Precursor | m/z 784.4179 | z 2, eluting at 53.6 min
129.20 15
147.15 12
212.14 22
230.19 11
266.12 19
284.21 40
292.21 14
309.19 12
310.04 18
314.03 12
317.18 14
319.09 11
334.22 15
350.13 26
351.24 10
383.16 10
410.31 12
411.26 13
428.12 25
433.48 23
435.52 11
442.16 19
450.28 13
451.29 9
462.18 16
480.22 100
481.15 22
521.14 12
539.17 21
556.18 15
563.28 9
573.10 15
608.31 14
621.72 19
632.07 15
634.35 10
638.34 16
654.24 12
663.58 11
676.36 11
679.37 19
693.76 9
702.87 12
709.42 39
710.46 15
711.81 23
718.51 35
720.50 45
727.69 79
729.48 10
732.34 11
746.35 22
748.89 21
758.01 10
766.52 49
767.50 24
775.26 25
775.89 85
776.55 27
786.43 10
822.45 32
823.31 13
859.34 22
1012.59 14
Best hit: NPDTQW[Trp->Kynurenin]ITKPVHK
Reliability: 0.90
Elemental formula: C70H110N20O21
Mass error: +3.7 ppm
Share of listed intensity explained: 46%
Bond coverage: 11 of 12
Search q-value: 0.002
Species: Mus musculus
Measured neutral mass: 1566.821 Da
Stretches of unproven order: D3-T4
Peak labels:
129.20 15 ?
147.15 12 y1
212.14 22 b2
230.19 11 ?
266.12 19 y2-H2O
284.21 40 y2
292.21 14 ?
309.19 12 b3-H2O
310.04 18 b3-NH3
314.03 12 ?
317.18 14 ?
319.09 11 ?
334.22 15 ?
350.13 26 ?
351.24 10 ?
383.16 10 y3
410.31 12 ?
411.26 13 ?
428.12 25 b4
433.48 23 ?
435.52 11 ?
442.16 19 ?
450.28 13 ?
451.29 9 ?
462.18 16 ?
480.22 100 y4
481.15 22 y4+i
521.14 12 ?
539.17 21 b5-NH3
556.18 15 b5
563.28 9 ?
573.10 15 ?
608.31 14 y5
621.72 19 ?
632.07 15 ?
634.35 10 ?
638.34 16 ?
654.24 12 ?
663.58 11 ?
676.36 11 ?
679.37 19 ?
693.76 9 ?
702.87 12 ?
709.42 39 y6
710.46 15 y6+i
711.81 23 ?
718.51 35 y12-H2O^2
720.50 45 ?
727.69 79 y12^2
729.48 10 ?
732.34 11 ?
746.35 22 b6
748.89 21 ?
758.01 10 ?
766.52 49 ?
767.50 24 ?
775.26 25 parent-H2O^2
775.89 85 ?
776.55 27 ?
786.43 10 ?
822.45 32 y7
823.31 13 y7+i
859.34 22 b7
1012.59 14 y8

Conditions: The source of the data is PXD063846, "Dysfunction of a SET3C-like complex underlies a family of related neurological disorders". The biological material was derived from Mus musculus. Digest: trypsin. Spectra were acquired by HCD fragmentation. Low-resolution MS/MS; allow 0.5 m/z on fragment masses.